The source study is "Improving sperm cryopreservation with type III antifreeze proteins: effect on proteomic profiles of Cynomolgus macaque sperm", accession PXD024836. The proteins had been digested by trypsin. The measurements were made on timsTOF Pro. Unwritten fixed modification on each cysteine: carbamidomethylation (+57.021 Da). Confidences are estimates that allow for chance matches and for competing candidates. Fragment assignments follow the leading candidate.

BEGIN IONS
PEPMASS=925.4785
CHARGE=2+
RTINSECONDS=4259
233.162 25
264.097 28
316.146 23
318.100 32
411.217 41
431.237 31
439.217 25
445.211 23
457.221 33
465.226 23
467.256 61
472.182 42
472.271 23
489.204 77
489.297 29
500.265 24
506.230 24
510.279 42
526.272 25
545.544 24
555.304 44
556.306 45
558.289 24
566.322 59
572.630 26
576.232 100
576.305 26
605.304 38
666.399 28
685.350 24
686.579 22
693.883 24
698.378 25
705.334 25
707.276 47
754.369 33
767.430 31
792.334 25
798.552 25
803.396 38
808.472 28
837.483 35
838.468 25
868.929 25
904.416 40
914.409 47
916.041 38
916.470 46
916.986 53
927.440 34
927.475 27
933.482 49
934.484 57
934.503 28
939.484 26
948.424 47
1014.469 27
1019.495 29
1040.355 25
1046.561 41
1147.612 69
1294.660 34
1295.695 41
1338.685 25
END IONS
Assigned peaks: 1147.612 is y(10), 467.256 is y(8)^2, 934.484 is y(8)+i, 916.986 is precursor-NH3^2, 933.482 is y(8), 916.470 is precursor-H2O^2, 556.306 is b(5), 1046.561 is y(9), 1294.660 is y(11), 457.221 is b(4), 489.297 is y(4), 868.929 is y(15)^2, 439.217 is b(4)-H2O, 685.350 is b(6)-H2O, 472.271 is y(4)-NH3
Suggested sequence: LVN[+0.9840]EVFTIDDTLQTLK, 70%